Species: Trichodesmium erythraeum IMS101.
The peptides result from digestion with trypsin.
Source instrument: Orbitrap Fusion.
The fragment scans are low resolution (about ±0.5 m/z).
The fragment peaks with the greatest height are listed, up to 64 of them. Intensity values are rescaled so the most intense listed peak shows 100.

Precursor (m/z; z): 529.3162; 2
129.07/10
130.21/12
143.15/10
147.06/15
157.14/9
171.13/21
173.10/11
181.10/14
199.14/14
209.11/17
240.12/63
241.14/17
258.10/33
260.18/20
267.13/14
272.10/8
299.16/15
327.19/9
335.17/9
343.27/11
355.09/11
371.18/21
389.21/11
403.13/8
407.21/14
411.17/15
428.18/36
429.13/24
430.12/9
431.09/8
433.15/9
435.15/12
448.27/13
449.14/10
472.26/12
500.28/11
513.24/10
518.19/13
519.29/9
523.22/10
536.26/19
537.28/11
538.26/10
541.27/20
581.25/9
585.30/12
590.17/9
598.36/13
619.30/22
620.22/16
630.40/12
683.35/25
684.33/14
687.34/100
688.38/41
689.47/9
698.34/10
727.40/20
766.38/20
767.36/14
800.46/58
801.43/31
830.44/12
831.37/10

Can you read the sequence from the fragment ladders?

A precursor at m/z 529.3162 with charge 2+ means a neutral mass of 1056.618 Da.

y ions: C-terminus first, starting mass water plus a proton (19.018):
y1 147.06: +128.04 = K/Q
y2 260.18: +113.12 = L/I
y3 389.21: +129.03 = E
y5 630.40: +241.19 = a gap that fits K/Q + L/I (order open)
y6 687.34: +56.94 = G
y7 800.46: +113.12 = L/I
What remains between the final y ion and the whole peptide (MH+)? 257.17 = a gap that fits A + W, or C(+57.02) + P, or E + K/Q, or R + T (order open)

b ions: N-terminus first, starting mass one proton (1.007):
b ion 258.10: +257.09 = a gap that fits A + W, or C(+57.02) + P, or E + K/Q, or R + T (order open)
b ion 371.18: +113.08 = L/I
b ion 428.18: +57.00 = G
b ion 541.27: +113.09 = L/I

Between the cleavages of b 541.27 and y 389.21, by the precursor mass: 128.15 = K/Q

So far the sequence reads (257.09 Da)LGL(K/Q)EL(K/Q), with masses in place of the unread parts. Read L as L or I.

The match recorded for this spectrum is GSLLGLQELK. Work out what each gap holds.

257.09 Da is GSL, whose residues add up to 257.138.
Total: 1056.618 Da calculated, 1056.618 Da from the precursor.

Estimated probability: 0.99
Ions assigned:
mz,ion
129.07,y1-18
147.06,y1
240.12,b3-18
258.10,b3
260.18,y2
371.18,b4
389.21,y3
428.18,b5
541.27,b6
630.40,y5
687.34,y6
688.38,y6 iso1
800.46,y7
801.43,y7 iso1